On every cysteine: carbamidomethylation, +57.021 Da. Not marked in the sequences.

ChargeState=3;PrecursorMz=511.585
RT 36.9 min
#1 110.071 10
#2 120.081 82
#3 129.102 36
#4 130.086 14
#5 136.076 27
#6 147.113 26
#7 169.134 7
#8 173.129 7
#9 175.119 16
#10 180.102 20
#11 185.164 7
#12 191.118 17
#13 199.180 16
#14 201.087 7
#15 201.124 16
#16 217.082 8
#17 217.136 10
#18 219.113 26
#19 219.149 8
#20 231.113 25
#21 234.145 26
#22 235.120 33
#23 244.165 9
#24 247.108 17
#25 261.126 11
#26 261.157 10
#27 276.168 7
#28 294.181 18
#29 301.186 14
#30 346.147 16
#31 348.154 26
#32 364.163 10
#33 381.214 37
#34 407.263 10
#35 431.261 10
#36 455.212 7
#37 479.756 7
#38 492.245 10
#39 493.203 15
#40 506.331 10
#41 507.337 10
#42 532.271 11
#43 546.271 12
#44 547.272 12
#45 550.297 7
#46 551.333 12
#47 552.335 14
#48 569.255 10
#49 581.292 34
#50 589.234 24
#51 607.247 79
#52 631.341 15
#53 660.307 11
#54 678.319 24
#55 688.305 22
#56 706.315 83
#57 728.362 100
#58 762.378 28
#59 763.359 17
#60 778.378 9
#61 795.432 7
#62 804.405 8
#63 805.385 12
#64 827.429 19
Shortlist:
#1 HPEENVVFAEFSK, 99%
Modifications: none
Elemental formula: C70H101N17O22
Calculated mass: 1531.7307 Da
Share of listed intensity explained: 64%
Organism: Psylliodes chrysocephalus
Order not fixed by the main ion series: H1-P2, A9-E10
Fragment assignments:
110.071 imm H
120.081 imm F
129.102 y1-H2O
130.086 y1-NH3
147.113 y1
191.118 internal-FA-CO
201.087 internal-AE
219.113 internal-FA
234.145 y2
235.120 b2
247.108 b4++
346.147 b3-H2O
348.154 internal-FAE
364.163 b3
381.214 y3
492.245 y4-H2O
493.203 b4
569.255 internal-PEENV
581.292 y5
589.234 b5-H2O
607.247 b5
678.319 a6
688.305 b6-H2O
706.315 b6
728.362 y6
805.385 b7
827.429 y7

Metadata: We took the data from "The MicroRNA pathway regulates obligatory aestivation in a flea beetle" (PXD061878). Species: Psylliodes chrysocephalus. Recorded for this sample: material: whole body, adult females (pool of 4). For digestion, trypsin was used. Instrument: Q Exactive, HCD.